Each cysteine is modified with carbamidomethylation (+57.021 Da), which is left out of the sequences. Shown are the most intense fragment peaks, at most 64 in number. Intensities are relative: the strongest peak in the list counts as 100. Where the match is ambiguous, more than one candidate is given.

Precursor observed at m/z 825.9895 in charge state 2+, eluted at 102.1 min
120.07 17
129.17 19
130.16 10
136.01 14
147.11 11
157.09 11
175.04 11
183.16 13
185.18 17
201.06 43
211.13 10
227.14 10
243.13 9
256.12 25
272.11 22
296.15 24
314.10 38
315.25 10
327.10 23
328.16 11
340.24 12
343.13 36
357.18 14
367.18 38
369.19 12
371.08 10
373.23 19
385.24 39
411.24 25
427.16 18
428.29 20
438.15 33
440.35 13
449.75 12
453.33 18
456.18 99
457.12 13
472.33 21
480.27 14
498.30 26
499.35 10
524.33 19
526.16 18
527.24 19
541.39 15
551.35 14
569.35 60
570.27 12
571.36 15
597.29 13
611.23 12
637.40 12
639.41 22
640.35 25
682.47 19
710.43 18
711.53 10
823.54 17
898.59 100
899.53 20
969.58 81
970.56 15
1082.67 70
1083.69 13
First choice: EALAAIIAPDDVVLIK
Assignment confidence: almost certain
Close rivals: none found
Modifications: none
Matched intensity: 58%
Backbone bonds with an ion: 11 of 15
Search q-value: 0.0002
Residues whose order the peaks leave open: E1-A2, P9-D11
Explained peaks: 147.11 -> y1 +K, 373.23 -> y3 +LI, 472.33 -> y4 +V, 571.36 -> y5 +V, 898.59 -> y8 +PDD, 449.75 -> y8^2, 969.58 -> y9 +A, 1082.67 -> y10 +I, 201.06 -> b2 +EA, 314.10 -> b3 +L, 385.24 -> b4 +A, 456.18 -> b5 +A, 569.35 -> b6 +I, 682.47 -> b7 +I, 129.17 -> y1-H2O, 183.16 -> b2-H2O, 296.15 -> b3-H2O, 367.18 -> b4-H2O, 551.35 -> b6-H2O, 357.18 -> a4, 428.29 -> a5, 541.39 -> a6, 457.12 -> b5 iso1, 570.27 -> b6 iso1, 899.53 -> y8 iso1, 970.56 -> y9 iso1, 1083.69 -> y10 iso1

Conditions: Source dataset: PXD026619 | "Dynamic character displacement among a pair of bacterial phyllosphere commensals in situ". Organisms in this study: Rhizobium sp. Leaf68 and Sphingomonas sp. Leaf257. The proteins were cleaved with trypsin. Note that the data were acquired on Orbitrap Fusion with HCD fragmentation. The fragment scans are low resolution (about ±0.5 m/z).